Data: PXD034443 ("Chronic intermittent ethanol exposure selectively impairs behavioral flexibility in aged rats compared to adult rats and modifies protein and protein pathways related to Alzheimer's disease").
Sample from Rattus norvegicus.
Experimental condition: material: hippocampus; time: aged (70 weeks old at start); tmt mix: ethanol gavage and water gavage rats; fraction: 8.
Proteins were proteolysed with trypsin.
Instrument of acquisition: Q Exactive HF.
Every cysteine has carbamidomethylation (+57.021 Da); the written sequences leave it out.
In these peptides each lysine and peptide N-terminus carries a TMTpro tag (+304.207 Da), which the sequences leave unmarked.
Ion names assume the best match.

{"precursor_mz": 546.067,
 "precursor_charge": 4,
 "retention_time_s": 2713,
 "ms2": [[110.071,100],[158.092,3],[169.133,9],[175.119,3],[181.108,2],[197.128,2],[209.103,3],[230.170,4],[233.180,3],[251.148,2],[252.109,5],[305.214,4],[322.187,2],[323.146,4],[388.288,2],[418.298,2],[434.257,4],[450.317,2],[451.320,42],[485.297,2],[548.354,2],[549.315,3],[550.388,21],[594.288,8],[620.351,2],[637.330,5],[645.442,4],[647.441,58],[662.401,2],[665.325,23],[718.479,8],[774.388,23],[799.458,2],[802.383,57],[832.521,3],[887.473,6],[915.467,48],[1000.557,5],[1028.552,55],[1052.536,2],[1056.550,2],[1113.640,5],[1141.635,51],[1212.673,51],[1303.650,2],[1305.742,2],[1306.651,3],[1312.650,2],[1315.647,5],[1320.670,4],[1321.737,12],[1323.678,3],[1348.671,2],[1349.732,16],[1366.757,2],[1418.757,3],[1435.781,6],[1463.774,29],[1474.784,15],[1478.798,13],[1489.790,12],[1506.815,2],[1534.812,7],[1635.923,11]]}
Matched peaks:
451.32  y1
550.39  y2
647.44  y3
718.48  y4
832.52  y5
485.30  y6++
434.26  b1
594.29  b2
665.33  b3
802.38  b4
915.47  b5
1028.55  b6
1141.64  b7
1212.67  b8
1349.73  b9
1463.77  b10
1534.81  b11
637.33  a3
774.39  a4
887.47  a5
1000.56  a6
1113.64  a7
1321.74  a9
1435.78  a10
1506.82  a11
169.13  int(PV-CO)
181.11  int(AH-CO)
197.13  int(PV)
209.10  int(AH)
251.15  int(HL)
252.11  int(HN)
322.19  int(AHL)
323.15  int(AHN)
110.07  Imm-H
305.21  cleaved tag
Plausible peptides:
- ECAHLLLAHNAPVK (firm)
Elemental formula: C85[13C]14H163N23[15N]4O25S
Monoisotopic mass: 2180.2385 Da
Backbone bonds with an ion: 13 of 13
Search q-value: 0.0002
Neutral mass: 2180.239 Da